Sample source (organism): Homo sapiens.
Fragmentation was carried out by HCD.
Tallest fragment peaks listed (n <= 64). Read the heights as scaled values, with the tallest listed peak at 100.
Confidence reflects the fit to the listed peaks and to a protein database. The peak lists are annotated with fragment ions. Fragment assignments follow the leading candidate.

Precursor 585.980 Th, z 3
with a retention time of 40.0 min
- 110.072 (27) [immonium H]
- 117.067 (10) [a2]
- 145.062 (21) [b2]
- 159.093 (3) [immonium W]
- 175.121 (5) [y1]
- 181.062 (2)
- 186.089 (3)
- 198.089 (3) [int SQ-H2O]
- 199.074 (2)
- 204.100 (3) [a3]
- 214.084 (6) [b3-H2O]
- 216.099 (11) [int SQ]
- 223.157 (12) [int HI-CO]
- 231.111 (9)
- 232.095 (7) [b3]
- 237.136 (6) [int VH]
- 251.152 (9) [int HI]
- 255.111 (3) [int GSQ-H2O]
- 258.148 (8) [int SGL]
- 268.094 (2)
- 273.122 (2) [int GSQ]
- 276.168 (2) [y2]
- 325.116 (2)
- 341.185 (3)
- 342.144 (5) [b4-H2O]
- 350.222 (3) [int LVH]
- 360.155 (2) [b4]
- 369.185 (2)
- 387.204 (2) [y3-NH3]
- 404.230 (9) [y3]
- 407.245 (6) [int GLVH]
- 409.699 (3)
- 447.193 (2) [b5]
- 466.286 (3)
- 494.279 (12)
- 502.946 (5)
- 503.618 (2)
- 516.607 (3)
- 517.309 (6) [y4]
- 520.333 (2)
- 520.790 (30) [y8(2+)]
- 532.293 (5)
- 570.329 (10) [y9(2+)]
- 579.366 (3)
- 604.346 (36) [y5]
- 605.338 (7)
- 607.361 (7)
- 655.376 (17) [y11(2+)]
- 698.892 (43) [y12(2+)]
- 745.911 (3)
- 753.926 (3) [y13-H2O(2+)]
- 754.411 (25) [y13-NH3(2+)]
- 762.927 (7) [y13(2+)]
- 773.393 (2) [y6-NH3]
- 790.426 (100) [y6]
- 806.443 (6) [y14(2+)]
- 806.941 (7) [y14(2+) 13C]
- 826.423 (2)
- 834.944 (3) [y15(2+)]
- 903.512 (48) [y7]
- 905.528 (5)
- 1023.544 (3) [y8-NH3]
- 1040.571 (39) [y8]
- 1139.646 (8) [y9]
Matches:
#1 SGSQSGLVHIWSLQTR | 99%
Formula: C76H122N24O24
Share of listed intensity explained: 86%
Cleavages seen: 14 of 15
Protein: Guanine nucleotide-binding protein subunit beta-like protein 1 (GNB1L, Q9BYB4)
Location: 42-57